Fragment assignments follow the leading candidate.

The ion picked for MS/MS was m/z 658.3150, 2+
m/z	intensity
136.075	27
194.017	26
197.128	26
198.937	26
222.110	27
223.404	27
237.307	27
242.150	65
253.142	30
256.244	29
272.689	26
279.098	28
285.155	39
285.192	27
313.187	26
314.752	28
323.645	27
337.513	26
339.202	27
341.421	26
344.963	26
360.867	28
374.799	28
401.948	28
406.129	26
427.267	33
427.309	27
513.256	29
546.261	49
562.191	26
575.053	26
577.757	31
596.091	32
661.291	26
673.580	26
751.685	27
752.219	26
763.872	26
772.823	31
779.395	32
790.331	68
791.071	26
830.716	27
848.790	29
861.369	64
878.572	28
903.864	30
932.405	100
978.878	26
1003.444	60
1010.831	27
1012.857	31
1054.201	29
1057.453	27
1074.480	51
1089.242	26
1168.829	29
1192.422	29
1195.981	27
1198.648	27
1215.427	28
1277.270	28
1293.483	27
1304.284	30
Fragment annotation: {"546.26": "y6", "661.29": "y7 +D", "790.33": "y8 +E", "861.37": "y9 +A", "932.41": "y10 +A", "1003.44": "y11 +A", "1074.48": "y12 +A", "242.15": "b3 +AAV", "313.19": "b4 +A", "1057.45": "y12-NH3", "285.19": "a4", "285.16": "int AAAA"}
Peptide matches:
  AAVAAAAEDGGAGER (99%)
Chemical formula: C52H86N18O22
Monoisotopic mass: 1314.6164 Da
Matched intensity: 29%
From protein: Uncharacterized protein (CHLRE_10g424850v5, A8IC90)

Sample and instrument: Sampled organism(s): Chlamydomonas reinhardtii. Enzymatic digestion was performed using trypsin. Measurements were performed with Orbitrap Fusion as the instrument.